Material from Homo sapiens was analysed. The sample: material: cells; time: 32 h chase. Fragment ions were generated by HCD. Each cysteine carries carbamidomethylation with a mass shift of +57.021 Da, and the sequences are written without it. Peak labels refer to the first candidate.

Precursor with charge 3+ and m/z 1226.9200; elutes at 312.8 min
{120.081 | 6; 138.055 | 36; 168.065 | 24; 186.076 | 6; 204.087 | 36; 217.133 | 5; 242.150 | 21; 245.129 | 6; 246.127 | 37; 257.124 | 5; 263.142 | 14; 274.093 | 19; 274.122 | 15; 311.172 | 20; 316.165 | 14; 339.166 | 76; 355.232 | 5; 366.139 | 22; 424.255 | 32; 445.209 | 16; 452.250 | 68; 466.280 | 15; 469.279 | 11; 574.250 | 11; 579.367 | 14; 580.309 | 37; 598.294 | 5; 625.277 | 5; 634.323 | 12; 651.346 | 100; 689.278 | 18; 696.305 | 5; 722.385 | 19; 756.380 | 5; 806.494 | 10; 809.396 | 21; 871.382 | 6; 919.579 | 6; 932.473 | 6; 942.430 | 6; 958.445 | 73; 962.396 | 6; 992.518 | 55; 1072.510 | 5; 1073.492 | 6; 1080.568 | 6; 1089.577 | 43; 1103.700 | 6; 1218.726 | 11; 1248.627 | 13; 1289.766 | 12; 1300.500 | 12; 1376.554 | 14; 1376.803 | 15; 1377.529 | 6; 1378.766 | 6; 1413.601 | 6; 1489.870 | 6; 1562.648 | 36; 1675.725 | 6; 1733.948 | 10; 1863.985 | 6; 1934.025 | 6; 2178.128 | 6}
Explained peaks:
263.14 → y2
958.45 → y8
1562.65 → y14
1675.73 → y15
339.17 → b3
452.25 → b4
580.31 → b5
651.35 → b6
722.39 → b7
992.52 → b10
1248.63 → b13
634.32 → b6-NH3
311.17 → a3
424.26 → a4
242.15 → int(LQ)
257.12 → int(QQ)
355.23 → int(LLQ)
469.28 → int(NLLQ)
625.28 → int(PHFQD)
696.31 → int(PHFQDA)
120.08 → imm(F)
Shortlist:
- [Gln->pyro-Glu]-QNLLQAAGNVGQASGELLQQIGESDTDPHFQDALM - probable
Modified residues: cyclisation to pyroglutamate on the N-terminus
Calculated monoisotopic mass: 3677.7268 Da
Precursor mass error: +3.1 ppm
Matched intensity: 53%
Bond coverage: 11 of 34
Protein match: Talin-1 (TLN1, Q9Y490)
Measured neutral mass: 3677.738 Da